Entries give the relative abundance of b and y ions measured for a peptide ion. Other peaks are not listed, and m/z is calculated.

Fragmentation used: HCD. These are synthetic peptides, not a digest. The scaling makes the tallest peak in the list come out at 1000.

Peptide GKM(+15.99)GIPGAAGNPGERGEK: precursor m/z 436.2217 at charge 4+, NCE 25
147.113/20 y1
252.136/20 b5^2
300.662/30 b6^2
329.173/10 b7^2
364.692/30 b8^2
386.701/110 y7^2
390.181/30 b4
413.874/1000 y13^3
443.723/30 y8^2
472.233/160 y9^2
503.265/190 b5
507.752/210 y10^2
543.270/130 y11^2
571.781/400 y12^2
620.307/420 y13^2
657.339/30 b7
675.342/20 y6
728.376/20 b8
772.395/110 y7
886.438/10 y8
943.459/20 y9
1014.496/10 y10

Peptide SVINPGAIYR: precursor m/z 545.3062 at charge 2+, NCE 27
175.119/20 y1
187.108/390 b2
300.192/160 b3
338.182/40 y2
338.692/380 y6^2
395.714/100 y7^2
414.235/80 b4
451.266/40 y3
452.256/60 y8^2
522.303/30 y4
579.325/80 y5
676.378/1000 y6
790.421/430 y7
903.505/240 y8
915.493/10 b9

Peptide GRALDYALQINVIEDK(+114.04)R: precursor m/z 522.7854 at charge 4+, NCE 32
175.119/70 y1
209.132/10 y2^2
285.167/20 b3
338.674/70 b6^2
374.193/120 b7^2
387.709/50 y5^2
398.251/70 b4
417.257/550 y2
430.735/70 b8^2
437.243/70 y6^2
494.265/40 y7^2
494.764/70 b9^2
513.278/820 b5
532.284/260 y3
550.807/70 y8^2
551.306/110 b10^2
608.328/10 b11^2
614.836/40 y9^2
657.862/40 b12^2
661.326/930 y4
671.378/40 y10^2
676.341/720 b6
706.896/10 y11^2
747.378/1000 b7
774.410/790 y5
860.462/160 b8
873.479/230 y6
987.522/390 y7
988.521/290 b9
1100.606/160 y8
1101.605/100 b10
1215.648/20 b11

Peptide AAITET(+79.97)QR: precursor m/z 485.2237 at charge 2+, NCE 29
143.081/200 b2
175.119/100 y1
256.166/80 b3
303.178/190 y2
357.213/50 b4
357.645/80 y5^2
414.187/140 y6^2
484.192/50 y3
613.234/210 y4
714.282/1000 y5
827.366/220 y6
898.403/30 y7

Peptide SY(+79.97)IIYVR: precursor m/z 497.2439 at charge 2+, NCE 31
175.119/170 y1
274.187/120 y2
331.069/1000 b2
437.251/620 y3
444.153/340 b3
550.335/610 y4
557.237/40 b4
663.419/750 y5
906.448/110 y6

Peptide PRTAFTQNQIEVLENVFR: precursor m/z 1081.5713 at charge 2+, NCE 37
175.119/1000 y1
254.161/400 b2
322.187/240 y2
355.209/90 b3
421.256/130 y3
522.765/430 b9^2
535.299/700 y4
573.314/80 b5
579.307/180 b10^2
643.828/510 b11^2
664.341/290 y5
674.362/110 b6
693.362/280 b12^2
777.425/290 y6
802.421/170 b7
871.447/100 b15^2
876.494/520 y7
916.464/270 b8
1005.536/350 y8
1033.045/100 y17^2
1044.522/250 b9
1118.620/310 y9
1157.606/170 b10
1246.679/260 y10
1286.649/500 b11
1360.722/290 y11
1385.717/160 b12
1488.781/190 y12
1589.828/280 y13
1627.844/270 b14
1736.897/140 y14
1908.981/230 y16

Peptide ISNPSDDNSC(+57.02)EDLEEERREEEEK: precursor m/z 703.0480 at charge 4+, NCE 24
201.123/92 b2
276.155/23 y2
315.166/46 b3
488.246/11 y7^2
694.296/23 y16^3
732.638/23 y17^3
738.352/23 y11^2
770.980/23 y18^3
799.991/69 y19^3
832.342/1000 y20^3
845.346/11 b21^3
860.387/11 y13^2
870.356/230 y21^3
888.360/23 b22^3
899.367/126 y22^3
940.402/11 y14^2
1040.940/11 y16^2
1155.967/11 y18^2
1199.483/23 y19^2
1248.009/23 y20^2